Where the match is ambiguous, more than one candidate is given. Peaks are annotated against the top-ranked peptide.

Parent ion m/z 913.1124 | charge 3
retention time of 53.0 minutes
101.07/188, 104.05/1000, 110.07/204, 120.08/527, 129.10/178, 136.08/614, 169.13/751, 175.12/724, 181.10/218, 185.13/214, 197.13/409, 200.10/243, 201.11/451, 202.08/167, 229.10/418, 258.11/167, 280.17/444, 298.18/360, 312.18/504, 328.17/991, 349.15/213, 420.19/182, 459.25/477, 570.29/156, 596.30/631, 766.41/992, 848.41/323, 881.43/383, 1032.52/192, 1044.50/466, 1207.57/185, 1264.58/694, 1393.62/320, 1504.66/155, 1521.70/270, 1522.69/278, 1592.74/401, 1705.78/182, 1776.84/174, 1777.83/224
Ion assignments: Imm-M 104.05; y6 766.41; b3 328.17; int PV-CO 169.13; y1 175.12; y10 1264.58; y4 596.30; Imm-Y 136.08; Imm-F 120.08; y2 312.18; y3 459.25; y8 1044.50; a2 201.11; int PVT-H2O 280.17; b2 229.10; int PV 197.13; y7 881.43; int PVT 298.18; y11 1393.62; y12 iso1 1522.69; y12 1521.70; int AQ 200.10; y15 iso1 1777.83; int IA 185.13; int SNF 349.15; Imm-H 110.07; b10 1032.52; Imm-Q 101.07; y9 1207.57; int ASNF 420.19; y15 1776.84; int QE 258.11; int SN 202.08; int PVTASN 570.29; y12-NH3 1504.66
Suggested sequence: MPVTASNFIALAQEGYYDGIHFHR (prob. 99%)
Chemical formula: C125H181N33O35S
Bond coverage: 15 of 23
Protein: peptidylprolyl isomerase (PCOR1329_LOCUS40359, A0ABN9TLY7)
Measured neutral mass: 2736.315 Da

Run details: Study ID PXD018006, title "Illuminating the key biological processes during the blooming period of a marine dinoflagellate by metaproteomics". The sample was sourced from Prorocentrum donghaiense. Sample conditions: material: cells (field phytoplankton); setting: coastal sea, dinoflagellate bloom area; extract: tryptic peptides, high-pH reversed-phase fraction. Peptides were produced with trypsin as the protease. Mass spectrometer Q Exactive HF, fragmentation HCD.